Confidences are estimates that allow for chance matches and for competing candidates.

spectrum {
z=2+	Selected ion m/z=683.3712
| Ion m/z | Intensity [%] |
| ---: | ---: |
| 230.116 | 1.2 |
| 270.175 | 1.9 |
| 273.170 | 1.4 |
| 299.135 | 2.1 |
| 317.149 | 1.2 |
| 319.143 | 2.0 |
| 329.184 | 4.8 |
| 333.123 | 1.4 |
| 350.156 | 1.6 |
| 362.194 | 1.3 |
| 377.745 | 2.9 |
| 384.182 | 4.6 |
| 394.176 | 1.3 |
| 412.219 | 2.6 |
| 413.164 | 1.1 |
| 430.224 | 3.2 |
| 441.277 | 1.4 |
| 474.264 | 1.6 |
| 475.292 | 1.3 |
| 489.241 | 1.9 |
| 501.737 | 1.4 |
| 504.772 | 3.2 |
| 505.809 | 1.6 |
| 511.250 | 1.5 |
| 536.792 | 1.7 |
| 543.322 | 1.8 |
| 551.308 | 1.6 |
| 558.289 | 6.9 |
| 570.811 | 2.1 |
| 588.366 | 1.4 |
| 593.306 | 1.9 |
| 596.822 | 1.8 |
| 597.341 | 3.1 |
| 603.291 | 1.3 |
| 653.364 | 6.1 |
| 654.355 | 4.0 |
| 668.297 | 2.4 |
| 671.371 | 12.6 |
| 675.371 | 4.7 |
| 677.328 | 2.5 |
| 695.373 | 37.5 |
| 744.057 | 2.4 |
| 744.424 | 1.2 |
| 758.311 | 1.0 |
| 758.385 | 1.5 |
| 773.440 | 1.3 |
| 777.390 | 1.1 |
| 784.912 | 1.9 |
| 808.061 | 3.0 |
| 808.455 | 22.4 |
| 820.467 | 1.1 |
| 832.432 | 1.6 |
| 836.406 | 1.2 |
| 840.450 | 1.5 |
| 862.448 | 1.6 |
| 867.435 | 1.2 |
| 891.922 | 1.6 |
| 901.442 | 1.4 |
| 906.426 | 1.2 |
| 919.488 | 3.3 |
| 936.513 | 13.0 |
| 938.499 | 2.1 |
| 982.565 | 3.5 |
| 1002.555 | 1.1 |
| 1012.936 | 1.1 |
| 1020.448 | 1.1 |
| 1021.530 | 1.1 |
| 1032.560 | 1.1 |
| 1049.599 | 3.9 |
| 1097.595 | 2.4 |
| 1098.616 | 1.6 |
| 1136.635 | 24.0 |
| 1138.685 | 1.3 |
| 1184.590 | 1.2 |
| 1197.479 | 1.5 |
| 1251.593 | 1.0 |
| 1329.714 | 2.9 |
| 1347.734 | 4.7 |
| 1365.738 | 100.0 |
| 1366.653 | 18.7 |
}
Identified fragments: y3 (384.18), y5 (695.37), y6 (808.46), y7 (936.51), y8 (1049.60), y9 (1136.64), b2 (230.12), b3 (317.15), b4 (430.22), b5 (558.29), b6 (671.37), b8 (982.57), b9 (1097.60), y7-NH3 (919.49), y8-NH3 (1032.56), b3-H2O (299.14), b4-H2O (412.22), b6-H2O (653.36), b6-NH3 (654.36), b10-H2O^2 (596.82), precursor (1365.74), int(QSL) (329.18)
Putative peptide: TQSLQLPK[+86.0368]DLH - 90%
PTMs: hydroxyisobutyrylation on K8
Mass error: -1.6 ppm
Matched intensity: 69%
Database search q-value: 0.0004
Protein match: Threonine synthase-like 2 (Thnsl2, Q80W22)
Position in protein: 347-357
Species: Mus musculus
Measured neutral mass: 1364.728 Da

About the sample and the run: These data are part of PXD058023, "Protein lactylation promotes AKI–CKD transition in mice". Derived from Mus musculus. Recorded for this sample: material: kidney. Proteolytic enzyme: trypsin. Measurements were performed with timsTOF Pro as the instrument. Peaks come from MaxQuant's processed lists, in which most multiply charged fragments are given as 1+.